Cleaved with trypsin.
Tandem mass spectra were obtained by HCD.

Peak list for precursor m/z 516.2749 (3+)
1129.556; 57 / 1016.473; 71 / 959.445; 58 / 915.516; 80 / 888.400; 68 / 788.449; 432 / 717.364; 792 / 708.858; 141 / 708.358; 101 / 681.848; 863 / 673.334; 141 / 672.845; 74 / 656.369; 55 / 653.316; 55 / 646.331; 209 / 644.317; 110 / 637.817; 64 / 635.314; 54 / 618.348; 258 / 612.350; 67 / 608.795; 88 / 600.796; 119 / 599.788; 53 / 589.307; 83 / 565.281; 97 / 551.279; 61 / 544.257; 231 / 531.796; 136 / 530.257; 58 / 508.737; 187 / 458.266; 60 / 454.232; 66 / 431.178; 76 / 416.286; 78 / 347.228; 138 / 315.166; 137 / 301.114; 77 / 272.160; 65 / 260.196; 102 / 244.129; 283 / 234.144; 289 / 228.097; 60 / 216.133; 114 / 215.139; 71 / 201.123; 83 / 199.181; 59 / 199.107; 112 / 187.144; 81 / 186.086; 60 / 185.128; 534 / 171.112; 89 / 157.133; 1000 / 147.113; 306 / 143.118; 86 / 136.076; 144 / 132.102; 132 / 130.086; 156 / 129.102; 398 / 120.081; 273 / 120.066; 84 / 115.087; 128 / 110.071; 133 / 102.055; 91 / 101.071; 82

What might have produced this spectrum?
1. LAANDFFRHQLSK [99%]

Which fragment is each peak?
Q immonium	101.07
H immonium	110.07
F immonium	120.08
y1-H2O	129.10
y1-NH3	130.09
y1	147.11
a2	157.13
b2	185.13
int. AN	186.09
int. LS	201.12
y2-H2O	216.13
y2	234.14
int. AND	301.11
y3	347.23
y7++	458.27
y8++	531.80
y9++	589.31
b10++	600.80
y5	612.35
y10-NH3++	637.82
y10++	646.33
y11-H2O++	672.85
y11-NH3++	673.33
y11++	681.85
y12-H2O++	708.36
y12-NH3++	708.86
y12++	717.36
y7	915.52

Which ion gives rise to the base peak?
What appears at m/z 157.133 is a2, namely the first 2 residues (LA), charge 1+, minus CO.